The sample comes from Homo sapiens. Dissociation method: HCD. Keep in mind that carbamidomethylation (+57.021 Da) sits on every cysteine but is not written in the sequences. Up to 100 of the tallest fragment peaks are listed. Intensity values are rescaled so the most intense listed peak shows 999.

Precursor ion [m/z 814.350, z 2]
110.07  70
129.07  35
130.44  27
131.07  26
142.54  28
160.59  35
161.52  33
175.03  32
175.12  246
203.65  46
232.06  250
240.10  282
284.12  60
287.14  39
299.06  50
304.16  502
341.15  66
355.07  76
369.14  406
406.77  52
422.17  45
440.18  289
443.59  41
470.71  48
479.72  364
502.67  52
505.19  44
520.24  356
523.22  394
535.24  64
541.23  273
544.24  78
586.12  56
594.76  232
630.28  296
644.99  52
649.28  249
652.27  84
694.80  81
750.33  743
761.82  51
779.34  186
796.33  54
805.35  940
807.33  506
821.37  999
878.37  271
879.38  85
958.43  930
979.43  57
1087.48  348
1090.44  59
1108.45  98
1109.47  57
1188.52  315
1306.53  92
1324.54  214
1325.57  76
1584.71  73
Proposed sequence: (pyro)-QQEATEHATESEER (prob. 99%)
Formula: C64H98N20O30 | Monoisotopic mass: 1626.6758 Da | From protein: EMILIN-1 (EMILIN1, Q9Y6C2) | Observed mass: 1626.685 Da | Residues the ladder does not order: Q1-Q2, S11-E12
Assignments: {"110.07": "Imm-H", "175.12": "y1", "240.10": "b2", "287.14": "y2-NH3", "304.16": "y2", "341.15": "a3", "369.14": "b3", "422.17": "b4-H2O", "440.18": "b4", "470.71": "y8-H2O++", "479.72": "y8++", "520.24": "y4", "523.22": "b5-H2O", "535.24": "y9-H2O++", "541.23": "b5", "544.24": "y9++", "594.76": "y10++", "630.28": "y11++", "649.28": "y5", "652.27": "b6-H2O", "750.33": "y6", "779.34": "a7", "805.35": "precursor-H2O++", "807.33": "b7", "821.37": "y7", "878.37": "b8", "958.43": "y8", "1087.48": "y9", "1090.44": "b10-H2O", "1188.52": "y10", "1306.53": "b12-H2O", "1324.54": "b12"}